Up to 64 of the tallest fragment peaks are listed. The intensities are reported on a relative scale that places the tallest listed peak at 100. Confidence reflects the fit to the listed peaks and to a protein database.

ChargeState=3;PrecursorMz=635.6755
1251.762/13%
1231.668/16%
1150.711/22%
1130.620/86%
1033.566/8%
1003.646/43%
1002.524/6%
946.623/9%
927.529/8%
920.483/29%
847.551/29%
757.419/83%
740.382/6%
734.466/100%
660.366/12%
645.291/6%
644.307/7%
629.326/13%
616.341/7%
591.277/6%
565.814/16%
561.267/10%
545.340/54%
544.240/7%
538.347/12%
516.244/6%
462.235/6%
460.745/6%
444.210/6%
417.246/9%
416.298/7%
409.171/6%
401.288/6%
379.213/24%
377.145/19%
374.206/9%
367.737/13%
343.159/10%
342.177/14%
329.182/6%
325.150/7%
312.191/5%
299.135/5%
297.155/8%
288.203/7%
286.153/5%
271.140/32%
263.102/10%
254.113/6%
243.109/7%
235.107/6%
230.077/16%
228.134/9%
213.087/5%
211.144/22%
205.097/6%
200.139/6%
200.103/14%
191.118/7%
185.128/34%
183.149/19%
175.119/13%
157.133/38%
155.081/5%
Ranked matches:
- IAFDNLTPLYPDERLK 99%
Monoisotopic mass: 1904.0044 Da
Precursor error: +0.2 ppm
Bonds covered: 10 of 15
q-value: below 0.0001
Taxon: Ruegeria pomeroyi
Precursor neutral mass: 1904.005 Da
Order taken from the database: I1-A2, F3-N5, R14-K16
Ions assigned: a2 = 157.133 | int. PL-28 = 183.149 | b2 = 185.128 | y3-17(2+) = 200.139 | int. PL = 211.144 | int. PD = 213.087 | int. NL = 228.134 | int. DN = 230.077 | int. FD-28 = 235.107 | int. FD = 263.102 | int. ER = 286.153 | int. LTP = 312.191 | int. NLT = 329.182 | int. DNL = 343.159 | int. PLY = 374.206 | int. FDN = 377.145 | y6(2+) = 379.213 | y3 = 416.298 | int. DNLT = 444.210 | y7(2+) = 460.745 | b5-17 = 544.240 | y4 = 545.340 | b5 = 561.267 | y9(2+) = 565.814 | y10(2+) = 616.341 | y5 = 660.366 | y6 = 757.419 | y7 = 920.483 | y8 = 1033.566 | y9 = 1130.620 | y10 = 1231.668
Probable second peptide in the scan: AAQAAGGQTFGVIPVHLLR, charge 3, m/z 636.03; its peaks: y1 = 175.119 | b3 = 271.140 | y2 = 288.203 | b4 = 342.177 | y3 = 401.288 | y4 = 538.347 | y6 = 734.466 | y7 = 847.551 | y8 = 946.623 | y9 = 1003.646 | y10 = 1150.711 | y11 = 1251.762

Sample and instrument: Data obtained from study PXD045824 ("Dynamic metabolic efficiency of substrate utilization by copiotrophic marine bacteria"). Organisms in this study: Alteromonas macleodii and Ruegeria pomeroyi DSS-3. Experimental condition: strain: DSS-3; material: cells; medium: glucose + acetate. The digestion used trypsin. Note that the instrument was Orbitrap Fusion.